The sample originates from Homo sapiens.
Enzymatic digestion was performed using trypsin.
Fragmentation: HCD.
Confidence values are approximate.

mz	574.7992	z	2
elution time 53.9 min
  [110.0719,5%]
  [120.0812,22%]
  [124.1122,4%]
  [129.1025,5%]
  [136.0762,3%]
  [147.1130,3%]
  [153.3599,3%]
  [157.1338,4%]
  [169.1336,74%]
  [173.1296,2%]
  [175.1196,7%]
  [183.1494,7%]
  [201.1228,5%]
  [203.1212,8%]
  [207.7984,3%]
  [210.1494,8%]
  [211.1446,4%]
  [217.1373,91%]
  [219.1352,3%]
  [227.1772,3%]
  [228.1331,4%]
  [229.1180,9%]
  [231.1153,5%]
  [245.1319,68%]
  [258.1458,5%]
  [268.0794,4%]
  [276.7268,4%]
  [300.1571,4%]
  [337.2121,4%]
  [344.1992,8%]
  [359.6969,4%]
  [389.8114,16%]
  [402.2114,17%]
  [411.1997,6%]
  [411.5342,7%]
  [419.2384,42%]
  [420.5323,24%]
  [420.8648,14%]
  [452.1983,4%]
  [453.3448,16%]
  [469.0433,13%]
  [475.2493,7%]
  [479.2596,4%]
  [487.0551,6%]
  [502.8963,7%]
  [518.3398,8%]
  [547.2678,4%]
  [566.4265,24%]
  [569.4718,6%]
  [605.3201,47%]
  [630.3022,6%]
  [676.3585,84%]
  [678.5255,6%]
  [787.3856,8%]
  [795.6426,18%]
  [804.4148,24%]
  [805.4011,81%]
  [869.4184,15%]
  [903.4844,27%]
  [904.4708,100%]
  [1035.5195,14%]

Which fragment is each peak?
120.0812 F immonium, 175.1196 y1, 201.1228 int(VQ(+0.98)-28), 203.1212 int(MV-28), 217.1373 a2, 229.1180 int(VQ(+0.98)), 231.1153 int(MV), 245.1319 b2, 300.1571 int(VQ(+0.98)A), 344.1992 b3, 402.2114 y3-17, 419.2384 y3, 605.3201 y4, 676.3585 y5, 805.4011 y6, 904.4708 y7, 1035.5195 y8

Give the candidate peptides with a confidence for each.
LMVQ(+0.98)AWPFR, 99%

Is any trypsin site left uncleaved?
Count: 0.

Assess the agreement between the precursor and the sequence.
Referenced to the computed m/z of 574.7997, the error is -0.9 ppm.

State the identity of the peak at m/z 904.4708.
m/z 904.4708 is identified as y7, representing the last 7 residues (VQAWPFR), charge 1+.

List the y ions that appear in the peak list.
y1, y3, y4, y5, y6, y7 and y8.